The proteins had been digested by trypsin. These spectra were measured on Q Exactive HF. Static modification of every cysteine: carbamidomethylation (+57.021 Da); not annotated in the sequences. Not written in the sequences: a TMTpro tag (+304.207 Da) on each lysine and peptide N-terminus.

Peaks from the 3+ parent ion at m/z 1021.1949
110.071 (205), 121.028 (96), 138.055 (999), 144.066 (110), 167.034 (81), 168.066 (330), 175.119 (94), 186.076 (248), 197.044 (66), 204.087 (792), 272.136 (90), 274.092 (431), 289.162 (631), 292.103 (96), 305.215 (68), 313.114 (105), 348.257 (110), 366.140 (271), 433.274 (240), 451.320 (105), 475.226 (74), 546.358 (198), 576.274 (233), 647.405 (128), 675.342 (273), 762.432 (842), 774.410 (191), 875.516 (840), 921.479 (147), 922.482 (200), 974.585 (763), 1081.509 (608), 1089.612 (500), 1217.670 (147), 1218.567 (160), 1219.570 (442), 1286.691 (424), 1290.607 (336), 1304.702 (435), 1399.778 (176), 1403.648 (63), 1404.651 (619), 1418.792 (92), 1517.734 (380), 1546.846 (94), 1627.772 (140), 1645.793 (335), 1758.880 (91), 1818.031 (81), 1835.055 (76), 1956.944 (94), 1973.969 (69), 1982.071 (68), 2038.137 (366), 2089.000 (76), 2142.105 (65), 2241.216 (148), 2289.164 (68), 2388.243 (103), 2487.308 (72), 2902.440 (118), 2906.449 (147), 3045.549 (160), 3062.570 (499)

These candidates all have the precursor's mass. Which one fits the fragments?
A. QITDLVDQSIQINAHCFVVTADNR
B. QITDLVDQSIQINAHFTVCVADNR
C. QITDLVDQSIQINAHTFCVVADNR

A

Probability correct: 0.99
Fragment assignments: 110.071 (imm. H), 175.119 (y1), 272.136 (y2-NH3), 289.162 (y2), 305.215 (whole tag), 433.274 (b1), 475.226 (y4), 546.358 (b2), 576.274 (y5), 647.405 (b3), 675.342 (y6), 762.432 (b4), 774.410 (y7), 875.516 (b5), 921.479 (y8), 974.585 (b6), 1081.509 (y9), 1089.612 (b7), 1217.670 (b8), 1218.567 (y10), 1286.691 (b9-H2O), 1304.702 (b9), 1399.778 (b10-H2O), 1403.648 (y12), 1627.772 (y14-NH3)